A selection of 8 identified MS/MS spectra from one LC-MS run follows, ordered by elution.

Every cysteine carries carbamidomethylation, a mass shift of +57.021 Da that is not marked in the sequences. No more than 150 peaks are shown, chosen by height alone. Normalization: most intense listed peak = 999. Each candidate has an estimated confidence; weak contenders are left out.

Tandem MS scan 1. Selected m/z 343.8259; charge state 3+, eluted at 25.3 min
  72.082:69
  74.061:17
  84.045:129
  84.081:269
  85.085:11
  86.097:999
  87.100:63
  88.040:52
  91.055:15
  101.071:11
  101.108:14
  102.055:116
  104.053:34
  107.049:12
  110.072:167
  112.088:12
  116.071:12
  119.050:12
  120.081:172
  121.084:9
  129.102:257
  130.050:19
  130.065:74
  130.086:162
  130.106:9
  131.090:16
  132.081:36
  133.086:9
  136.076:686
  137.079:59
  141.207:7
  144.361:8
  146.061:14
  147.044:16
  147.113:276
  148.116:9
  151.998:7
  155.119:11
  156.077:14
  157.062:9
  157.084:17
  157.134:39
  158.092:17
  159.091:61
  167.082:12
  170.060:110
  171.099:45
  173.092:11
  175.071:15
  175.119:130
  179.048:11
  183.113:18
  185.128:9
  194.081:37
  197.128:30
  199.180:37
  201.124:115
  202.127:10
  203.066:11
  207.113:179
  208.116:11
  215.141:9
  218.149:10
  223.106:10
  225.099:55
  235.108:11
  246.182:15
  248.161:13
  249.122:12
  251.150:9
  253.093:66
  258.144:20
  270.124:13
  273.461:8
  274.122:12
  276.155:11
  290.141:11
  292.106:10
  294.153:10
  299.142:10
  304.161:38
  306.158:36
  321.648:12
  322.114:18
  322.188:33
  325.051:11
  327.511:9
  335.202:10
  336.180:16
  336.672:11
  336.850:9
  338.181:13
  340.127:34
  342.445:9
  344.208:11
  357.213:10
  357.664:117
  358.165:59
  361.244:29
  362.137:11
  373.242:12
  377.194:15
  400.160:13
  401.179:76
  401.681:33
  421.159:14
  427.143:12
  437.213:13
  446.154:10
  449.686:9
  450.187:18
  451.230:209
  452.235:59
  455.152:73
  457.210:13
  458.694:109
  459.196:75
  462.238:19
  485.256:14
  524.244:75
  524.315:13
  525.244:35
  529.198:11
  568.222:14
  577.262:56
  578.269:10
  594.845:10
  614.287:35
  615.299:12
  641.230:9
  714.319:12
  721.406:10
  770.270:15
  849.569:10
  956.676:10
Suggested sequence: LDSHDWEK, very high
Assigned peaks: y1^2 74.06, imm. E-H2O 84.05, imm. K-NH3 84.08, imm. K-NH3+i 85.09, imm. L/I 86.10, imm. L/I+i 87.10, imm. D 88.04, imm. K 101.11, imm. E 102.06, imm. H 110.07, y1-H2O 129.10, y1-NH3 130.09, y1-NH3+i 131.09, y1 147.11, y1+i 148.12, imm. W 159.09, a2 201.12, a2+i 202.13, y3-NH3^2 223.11, y2-H2O 258.14, y2 276.16, int(DSH-H2O) 322.11, int(DSH) 340.13, y5^2 357.66, y5^2+i 358.17, y6^2 401.18, y6^2+i 401.68, y7-H2O^2 449.69, int(DSHD) 455.15, y7^2 458.69, y7^2+i 459.20, y3 462.24, y4 577.26, y4+i 578.27, y5 714.32

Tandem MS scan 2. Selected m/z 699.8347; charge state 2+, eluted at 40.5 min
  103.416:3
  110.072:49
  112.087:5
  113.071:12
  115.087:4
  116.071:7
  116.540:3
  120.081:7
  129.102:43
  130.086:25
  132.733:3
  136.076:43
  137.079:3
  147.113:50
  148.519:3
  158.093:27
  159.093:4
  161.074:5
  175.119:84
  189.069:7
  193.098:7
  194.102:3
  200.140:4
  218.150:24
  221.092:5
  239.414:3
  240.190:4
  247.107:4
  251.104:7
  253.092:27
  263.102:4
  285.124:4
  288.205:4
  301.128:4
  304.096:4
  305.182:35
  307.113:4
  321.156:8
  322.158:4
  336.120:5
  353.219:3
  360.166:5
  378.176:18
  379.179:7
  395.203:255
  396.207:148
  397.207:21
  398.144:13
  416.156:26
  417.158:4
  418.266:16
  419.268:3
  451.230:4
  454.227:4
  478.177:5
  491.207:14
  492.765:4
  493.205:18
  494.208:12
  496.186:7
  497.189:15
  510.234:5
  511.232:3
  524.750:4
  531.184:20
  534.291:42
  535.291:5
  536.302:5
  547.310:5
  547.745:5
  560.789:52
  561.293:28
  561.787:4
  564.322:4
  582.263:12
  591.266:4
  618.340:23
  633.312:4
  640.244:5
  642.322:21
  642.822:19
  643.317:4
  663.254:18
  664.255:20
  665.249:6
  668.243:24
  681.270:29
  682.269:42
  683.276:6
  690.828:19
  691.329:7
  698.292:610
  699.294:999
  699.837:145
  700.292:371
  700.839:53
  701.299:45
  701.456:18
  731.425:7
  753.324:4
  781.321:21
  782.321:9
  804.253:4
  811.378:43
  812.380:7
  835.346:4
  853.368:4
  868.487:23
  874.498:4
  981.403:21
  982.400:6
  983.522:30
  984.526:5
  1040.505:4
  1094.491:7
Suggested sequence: DYHDHIAEISAK, very high
Assigned peaks: imm. H 110.07, y1-H2O 129.10, y1-NH3 130.09, imm. Y 136.08, imm. Y+i 137.08, y1 147.11, y2-H2O 200.14, y2 218.15, a2 251.10, y3 305.18, b3-H2O 398.14, b3 416.16, b3+i 417.16, y4 418.27, y4+i 419.27, int(HIAE) 451.23, b8^2 491.21, b4 531.18, y5 547.31, b9^2 547.75, y10^2 560.79, y10^2+i 561.29, b10-H2O^2 582.26, b10^2 591.27, y6 618.34, y11-H2O^2 633.31, a5 640.24, y11^2 642.32, y11^2+i 642.82, b5 668.24, p-H2O^2 690.83, p-H2O^2+i 691.33, p^2 699.84, y7 731.43, b6 781.32, b6+i 782.32, y8 868.49, b8 981.40, b8+i 982.40, y9 983.52, y9+i 984.53, b9 1094.49

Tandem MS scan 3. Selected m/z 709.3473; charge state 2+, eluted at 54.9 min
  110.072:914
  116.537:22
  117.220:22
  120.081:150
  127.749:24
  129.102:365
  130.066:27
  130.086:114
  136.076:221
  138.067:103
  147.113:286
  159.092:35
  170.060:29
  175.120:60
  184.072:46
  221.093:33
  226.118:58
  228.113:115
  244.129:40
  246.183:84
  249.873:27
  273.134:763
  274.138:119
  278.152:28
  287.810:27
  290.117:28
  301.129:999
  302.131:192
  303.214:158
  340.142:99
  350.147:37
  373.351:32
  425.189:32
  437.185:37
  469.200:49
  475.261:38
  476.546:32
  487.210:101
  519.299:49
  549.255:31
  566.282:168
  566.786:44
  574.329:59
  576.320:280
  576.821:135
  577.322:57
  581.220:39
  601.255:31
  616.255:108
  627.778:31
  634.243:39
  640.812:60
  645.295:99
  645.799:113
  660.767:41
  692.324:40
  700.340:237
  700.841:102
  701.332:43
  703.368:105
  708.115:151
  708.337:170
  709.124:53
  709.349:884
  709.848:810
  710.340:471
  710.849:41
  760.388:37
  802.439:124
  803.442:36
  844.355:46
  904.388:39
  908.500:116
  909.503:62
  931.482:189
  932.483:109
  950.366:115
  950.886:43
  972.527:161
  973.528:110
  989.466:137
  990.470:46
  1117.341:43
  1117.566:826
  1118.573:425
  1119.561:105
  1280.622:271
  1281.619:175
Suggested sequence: HYWEVEVGDRK, very high
Assigned peaks: imm. H 110.07, y1-H2O 129.10, y1-NH3 130.09, imm. Y 136.08, y1 147.11, imm. W 159.09, a2 273.13, a2+i 274.14, b2 301.13, b2+i 302.13, y2 303.21, int(YW) 350.15, b3-H2O 469.20, y4 475.26, b3 487.21, y5 574.33, b4 616.26, b10-NH3^2 627.78, y10^2 640.81, p-H2O^2 700.34, p-H2O^2+i 700.84, y6 703.37, p^2 709.35, p^2+i 709.85, y7 802.44, y7+i 803.44, b6 844.36, y8 931.48, y8+i 932.48, y9 1117.57, y9+i 1118.57, y10 1280.62, y10+i 1281.62

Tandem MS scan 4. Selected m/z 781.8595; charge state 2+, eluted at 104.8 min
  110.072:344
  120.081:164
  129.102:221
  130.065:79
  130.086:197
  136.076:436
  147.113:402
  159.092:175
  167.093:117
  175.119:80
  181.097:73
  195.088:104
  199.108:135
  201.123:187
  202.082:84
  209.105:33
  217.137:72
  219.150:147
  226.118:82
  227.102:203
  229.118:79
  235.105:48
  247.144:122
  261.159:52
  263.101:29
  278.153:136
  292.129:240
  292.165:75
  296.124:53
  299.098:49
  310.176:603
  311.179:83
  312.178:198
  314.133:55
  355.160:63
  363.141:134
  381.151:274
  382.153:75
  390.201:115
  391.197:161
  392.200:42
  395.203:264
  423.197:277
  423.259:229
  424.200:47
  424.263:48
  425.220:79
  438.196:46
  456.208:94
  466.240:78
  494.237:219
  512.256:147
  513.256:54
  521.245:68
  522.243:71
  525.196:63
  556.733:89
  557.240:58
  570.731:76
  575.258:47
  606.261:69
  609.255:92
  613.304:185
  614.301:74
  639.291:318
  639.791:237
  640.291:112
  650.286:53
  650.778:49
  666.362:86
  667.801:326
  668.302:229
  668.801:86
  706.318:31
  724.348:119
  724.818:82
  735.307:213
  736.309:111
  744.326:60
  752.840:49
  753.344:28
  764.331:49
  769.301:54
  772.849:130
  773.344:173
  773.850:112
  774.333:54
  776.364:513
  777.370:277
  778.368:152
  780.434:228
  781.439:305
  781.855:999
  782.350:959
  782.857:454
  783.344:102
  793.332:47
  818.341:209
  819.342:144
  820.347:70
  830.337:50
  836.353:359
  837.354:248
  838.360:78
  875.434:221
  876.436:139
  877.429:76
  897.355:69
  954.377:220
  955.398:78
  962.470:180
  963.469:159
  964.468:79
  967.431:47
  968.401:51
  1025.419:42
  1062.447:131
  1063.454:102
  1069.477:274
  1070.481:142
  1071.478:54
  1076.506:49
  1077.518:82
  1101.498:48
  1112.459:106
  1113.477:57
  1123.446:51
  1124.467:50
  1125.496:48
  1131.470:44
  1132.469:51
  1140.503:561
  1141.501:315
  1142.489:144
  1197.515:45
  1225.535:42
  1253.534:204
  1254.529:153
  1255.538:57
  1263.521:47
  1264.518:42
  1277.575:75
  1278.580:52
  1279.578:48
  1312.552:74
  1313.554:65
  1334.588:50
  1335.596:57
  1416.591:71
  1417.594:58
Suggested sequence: DLGHADCQGWLYK, very high
Assigned peaks: imm. H 110.07, y1-H2O 129.10, y1-NH3 130.09, imm. Y 136.08, y1 147.11, imm. W 159.09, int(GH-CO) 167.09, int(GH) 195.09, a2 201.12, b2 229.12, y2-H2O 292.17, b6-H2O^2 296.12, y2 310.18, y2+i 311.18, a4 395.20, b4 423.20, y3 423.26, b4+i 424.20, y3+i 424.26, a5 466.24, b5 494.24, b10^2 570.73, b6 609.26, y10^2 639.29, y10^2+i 639.79, y10^2+2i 640.29, y5 666.36, y11^2 667.80, y11^2+i 668.30, y11^2+2i 668.80, y12^2 724.35, b7 769.30, p-H2O^2 772.85, p-NH3^2 773.34, p-NH3^2+i 773.85, p^2 781.86, p^2+i 782.35, p^2+2i 782.86, b8 897.36, b9 954.38, y8 1069.48, y8+i 1070.48, y8+2i 1071.48, y9 1140.50, y9+i 1141.50, a11 1225.54, b11 1253.53, b11+i 1254.53, b11+2i 1255.54, y10 1277.58, y10+i 1278.58, y10+2i 1279.58, y11 1334.59, y11+i 1335.60, b12 1416.59, b12+i 1417.59
Probably mixed in: NEHPQETPESNNSVYTSFMK, charge 3, m/z 780.35; its peaks: y2 278.15, b3 381.15, y3 425.22, y4 512.26, b5 606.26, y5 613.30, b6 735.31, y6 776.36, b7 836.35, y7 875.43, y8 962.47, b9 1062.45, y9 1076.51, b11 1263.52

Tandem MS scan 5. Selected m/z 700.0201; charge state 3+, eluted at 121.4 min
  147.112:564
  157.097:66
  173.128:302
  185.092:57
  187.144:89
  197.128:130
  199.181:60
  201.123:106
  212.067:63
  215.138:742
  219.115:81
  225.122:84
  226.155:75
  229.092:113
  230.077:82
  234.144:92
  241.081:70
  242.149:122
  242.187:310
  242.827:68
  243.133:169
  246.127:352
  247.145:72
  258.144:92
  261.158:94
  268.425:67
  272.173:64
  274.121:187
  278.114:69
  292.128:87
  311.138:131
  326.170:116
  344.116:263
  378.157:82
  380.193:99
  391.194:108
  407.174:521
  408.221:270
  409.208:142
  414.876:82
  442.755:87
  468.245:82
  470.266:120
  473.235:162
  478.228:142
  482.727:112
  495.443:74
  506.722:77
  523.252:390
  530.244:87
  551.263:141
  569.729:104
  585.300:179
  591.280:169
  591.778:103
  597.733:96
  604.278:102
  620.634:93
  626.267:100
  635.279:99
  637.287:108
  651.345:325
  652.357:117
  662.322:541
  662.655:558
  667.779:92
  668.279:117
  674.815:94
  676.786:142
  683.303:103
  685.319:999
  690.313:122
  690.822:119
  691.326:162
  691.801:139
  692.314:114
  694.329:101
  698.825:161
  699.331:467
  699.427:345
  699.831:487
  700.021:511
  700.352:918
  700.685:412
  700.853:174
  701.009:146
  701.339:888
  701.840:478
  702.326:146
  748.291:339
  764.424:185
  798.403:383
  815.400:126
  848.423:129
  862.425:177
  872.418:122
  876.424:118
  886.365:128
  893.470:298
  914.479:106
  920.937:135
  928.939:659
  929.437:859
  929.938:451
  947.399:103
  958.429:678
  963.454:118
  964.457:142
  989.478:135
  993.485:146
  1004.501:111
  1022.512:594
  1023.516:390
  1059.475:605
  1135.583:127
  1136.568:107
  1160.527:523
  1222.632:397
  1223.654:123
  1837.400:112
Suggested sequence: IKNNDYQSIEELKDNFK, very high
Assigned peaks: y1 147.11, b2 242.19, y5^2 326.17, y3-NH3 391.19, y3 408.22, b4 470.27, y4 523.25, b5 585.30, y5 651.35, y16^3 662.32, y16^3+i 662.66, p-NH3^3 694.33, p^3 700.02, p^3+i 700.35, p^3+2i 700.69, y6 764.42, a7 848.42, b7 876.42, y7 893.47, y15^2 928.94, y15^2+i 929.44, y15^2+2i 929.94, b8 963.45, b8+i 964.46, y8-H2O 1004.50, y8 1022.51, y8+i 1023.52, y9 1135.58, y10 1222.63

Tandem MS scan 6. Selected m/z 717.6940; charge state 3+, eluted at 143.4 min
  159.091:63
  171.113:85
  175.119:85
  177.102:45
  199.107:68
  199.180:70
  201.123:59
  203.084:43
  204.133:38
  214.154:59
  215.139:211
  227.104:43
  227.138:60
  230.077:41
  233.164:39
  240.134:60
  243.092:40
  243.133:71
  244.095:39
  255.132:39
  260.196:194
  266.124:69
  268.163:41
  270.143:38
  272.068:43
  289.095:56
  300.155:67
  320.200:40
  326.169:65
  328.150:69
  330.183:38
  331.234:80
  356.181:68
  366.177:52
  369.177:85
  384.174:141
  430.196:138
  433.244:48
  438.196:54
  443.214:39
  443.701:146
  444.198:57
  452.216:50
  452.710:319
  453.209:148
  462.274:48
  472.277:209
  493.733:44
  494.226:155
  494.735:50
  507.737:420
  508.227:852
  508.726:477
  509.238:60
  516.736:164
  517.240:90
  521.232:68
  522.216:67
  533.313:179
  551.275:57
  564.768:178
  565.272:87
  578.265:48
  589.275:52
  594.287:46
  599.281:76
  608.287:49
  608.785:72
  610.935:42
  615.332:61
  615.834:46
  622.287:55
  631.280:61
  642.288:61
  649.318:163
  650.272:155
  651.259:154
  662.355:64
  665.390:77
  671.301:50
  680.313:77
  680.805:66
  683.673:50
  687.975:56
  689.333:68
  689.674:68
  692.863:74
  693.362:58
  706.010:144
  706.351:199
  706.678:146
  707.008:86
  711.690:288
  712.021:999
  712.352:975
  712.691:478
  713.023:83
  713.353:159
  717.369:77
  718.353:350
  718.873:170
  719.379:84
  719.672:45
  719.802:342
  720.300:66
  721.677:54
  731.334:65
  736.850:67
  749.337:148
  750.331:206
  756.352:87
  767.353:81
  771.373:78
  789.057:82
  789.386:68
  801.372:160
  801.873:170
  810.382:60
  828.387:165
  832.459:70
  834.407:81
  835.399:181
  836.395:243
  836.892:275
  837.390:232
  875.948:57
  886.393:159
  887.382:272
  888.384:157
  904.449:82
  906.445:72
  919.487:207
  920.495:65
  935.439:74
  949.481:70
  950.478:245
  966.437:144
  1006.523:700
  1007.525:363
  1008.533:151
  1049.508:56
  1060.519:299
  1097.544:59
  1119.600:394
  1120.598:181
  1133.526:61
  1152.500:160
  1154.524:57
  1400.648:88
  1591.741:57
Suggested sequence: QCLHEVHQISSGLEAMALK, very high
Assigned peaks: int(GL) 171.11, int(IS) 201.12, int(AM) 203.08, int(LE-CO) 215.14, int(LE) 243.13, y2 260.20, int(HQ) 266.12, b2-NH3 272.07, b2 289.10, int(GLE) 300.16, y3 331.23, int(HEV) 366.18, b6^2 384.17, b7-H2O^2 443.70, b7^2 452.71, b7^2+i 453.21, y4 462.27, b8-H2O^2 507.74, b8-NH3^2 508.23, b8-NH3^2+i 508.73, b8^2 516.74, b8^2+i 517.24, b4-H2O 521.23, b4-NH3 522.22, y5 533.31, b9-NH3^2 564.77, b9-NH3^2+i 565.27, b10-NH3^2 608.29, b10-NH3^2+i 608.79, y12-H2O^2 615.33, y12-H2O^2+i 615.83, b5-H2O 650.27, b5-NH3 651.26, y6 662.36, b12-NH3^2 680.31, y13^2 692.86, y13^2+i 693.36, p-H2O^3 711.69, p-NH3^3 712.02, p-NH3^3+i 712.35, p-NH3^3+2i 712.69, p-NH3^3+3i 713.02, b13-NH3^2 736.85, b6-H2O 749.34, b6-NH3 750.33, b6 767.35, b14-NH3^2 801.37, b14-NH3^2+i 801.87, y8 832.46, b15-H2O^2 836.40, b15-NH3^2 836.89, b15-NH3^2+i 837.39, b7-H2O 886.39, b7-NH3 887.38, b7-NH3+i 888.38, y9 919.49, y9+i 920.50, y10 1006.52, y10+i 1007.53, y10+2i 1008.53, y11 1119.60, y11+i 1120.60

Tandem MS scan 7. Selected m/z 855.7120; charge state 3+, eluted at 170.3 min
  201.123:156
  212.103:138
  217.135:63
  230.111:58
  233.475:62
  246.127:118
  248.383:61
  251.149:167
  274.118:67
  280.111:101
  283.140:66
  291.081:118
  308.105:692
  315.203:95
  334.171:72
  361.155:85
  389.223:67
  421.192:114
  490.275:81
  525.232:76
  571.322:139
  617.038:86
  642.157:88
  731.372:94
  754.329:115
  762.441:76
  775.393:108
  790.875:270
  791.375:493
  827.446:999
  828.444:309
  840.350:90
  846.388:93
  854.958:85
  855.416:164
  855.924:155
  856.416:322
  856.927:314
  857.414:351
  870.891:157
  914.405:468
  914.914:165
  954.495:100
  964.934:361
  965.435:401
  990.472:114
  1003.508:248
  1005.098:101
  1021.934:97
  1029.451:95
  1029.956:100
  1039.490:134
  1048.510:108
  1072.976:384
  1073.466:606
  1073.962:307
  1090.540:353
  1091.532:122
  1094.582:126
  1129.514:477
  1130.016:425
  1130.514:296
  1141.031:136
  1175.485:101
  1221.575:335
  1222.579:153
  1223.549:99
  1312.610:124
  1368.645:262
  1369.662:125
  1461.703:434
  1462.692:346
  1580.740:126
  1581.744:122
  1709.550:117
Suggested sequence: FCLSETSCPQEDHFPPNLCVK, high
Assigned peaks: a2 280.11, b2 308.11, int(CLS) 361.16, b3 421.19, y13^2 790.88, y13^2+i 791.38, y7 827.45, y7+i 828.44, y14^2 870.89, y15^2 914.41, y15^2+i 914.91, y16^2 964.93, y16^2+i 965.44, y17^2 1029.45, y17^2+i 1029.96, y18^2 1072.98, y19^2 1129.51, y19^2+i 1130.02, y19^2+2i 1130.51, y13 1580.74, y13+i 1581.74
Probably mixed in: ATGLFMSTNGNLEDLK, charge 2, m/z 855.92; its peaks: b3 230.11, y9 1003.51, y10 1090.54, y11 1221.58, y12 1368.65

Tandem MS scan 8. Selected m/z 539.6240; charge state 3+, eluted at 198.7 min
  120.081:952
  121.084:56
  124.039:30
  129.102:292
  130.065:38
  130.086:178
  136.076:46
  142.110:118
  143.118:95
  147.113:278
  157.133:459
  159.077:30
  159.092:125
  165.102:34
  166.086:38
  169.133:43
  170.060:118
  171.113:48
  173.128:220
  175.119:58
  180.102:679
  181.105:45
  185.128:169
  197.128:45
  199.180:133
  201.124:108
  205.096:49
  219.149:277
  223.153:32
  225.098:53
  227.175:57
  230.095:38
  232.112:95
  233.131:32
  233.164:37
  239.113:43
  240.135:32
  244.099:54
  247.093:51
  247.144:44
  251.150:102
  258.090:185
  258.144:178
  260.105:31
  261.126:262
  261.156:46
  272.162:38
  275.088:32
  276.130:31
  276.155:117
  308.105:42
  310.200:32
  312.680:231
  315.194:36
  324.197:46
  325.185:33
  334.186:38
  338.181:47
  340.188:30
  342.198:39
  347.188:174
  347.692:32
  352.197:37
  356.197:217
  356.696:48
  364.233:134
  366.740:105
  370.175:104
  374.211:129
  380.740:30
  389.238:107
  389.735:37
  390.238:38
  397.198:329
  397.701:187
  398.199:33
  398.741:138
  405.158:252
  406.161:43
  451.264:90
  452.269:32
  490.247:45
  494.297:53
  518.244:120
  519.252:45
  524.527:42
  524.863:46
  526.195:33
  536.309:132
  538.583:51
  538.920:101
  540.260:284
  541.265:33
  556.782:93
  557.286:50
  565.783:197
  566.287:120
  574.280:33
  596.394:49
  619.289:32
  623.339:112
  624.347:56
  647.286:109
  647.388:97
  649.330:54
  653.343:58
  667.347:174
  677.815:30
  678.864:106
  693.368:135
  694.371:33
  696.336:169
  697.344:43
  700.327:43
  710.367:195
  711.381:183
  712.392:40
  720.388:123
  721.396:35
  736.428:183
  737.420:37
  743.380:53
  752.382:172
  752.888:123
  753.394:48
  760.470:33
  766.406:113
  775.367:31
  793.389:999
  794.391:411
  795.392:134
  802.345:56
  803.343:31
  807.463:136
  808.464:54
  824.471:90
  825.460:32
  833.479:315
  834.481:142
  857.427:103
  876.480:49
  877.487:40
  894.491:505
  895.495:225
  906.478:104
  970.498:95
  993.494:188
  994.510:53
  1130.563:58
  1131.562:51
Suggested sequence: LM[+15.9949]LLHSLPCFIEK, very high
Assigned peaks: imm. F 120.08, imm. F+i 121.08, y1-H2O 129.10, y1-NH3 130.09, y1 147.11, int(SL-CO) 173.13, b2-CH4SO 197.13, int(LL-CO) 199.18, int(SL) 201.12, int(LH-CO) 223.15, int(HS) 225.10, int(LL) 227.18, int(PC-CO) 230.10, a2 233.13, int(LH) 251.15, int(PC) 258.09, y2-H2O 258.14, b2 261.13, y2 276.16, int(CF) 308.11, b5^2 312.68, int(LHS) 338.18, b6-H2O^2 347.19, b6-H2O^2+i 347.69, b6^2 356.20, b6^2+i 356.70, int(LLH) 364.23, b3 374.21, y3 389.24, y3+i 390.24, y6^2 397.20, y6^2+i 397.70, y6^2+2i 398.20, int(PCF) 405.16, int(PCF)+i 406.16, int(LLHS) 451.26, int(LLHS)+i 452.27, int(LPCF) 518.24, int(LPCF)+i 519.25, y4 536.31, y9-H2O^2 556.78, y9-H2O^2+i 557.29, y9^2 565.78, y9^2+i 566.29, int(PCFIE) 647.29, b6-CH4SO 647.39, y11^2 678.86, b6-H2O 693.37, b6-H2O+i 694.37, y5 696.34, y5+i 697.34, b6 711.38, y12-CH4SO^2 720.39, y12-H2O^2 743.38, y12^2 752.38, y12^2+i 752.89, y12^2+2i 753.39, b7-CH4SO 760.47, y6-H2O 775.37, y6 793.39, y6+i 794.39, y6+2i 795.39, b7 824.47, y7 906.48, y8 993.49, y9 1130.56, y9+i 1131.56

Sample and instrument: Organism: Homo sapiens. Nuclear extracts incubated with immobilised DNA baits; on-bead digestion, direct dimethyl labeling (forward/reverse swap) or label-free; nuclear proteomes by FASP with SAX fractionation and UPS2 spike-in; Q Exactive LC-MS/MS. Experimental condition: material: peripheral blood mononuclear cell nuclear extract; treatment: none (nuclear proteome); extract: nuclear extract, FASP digest; method: label-free, SAX fractionation; fraction: SAX pH 6. Digestion of the proteins employed trypsin. Fragmentation technique: HCD.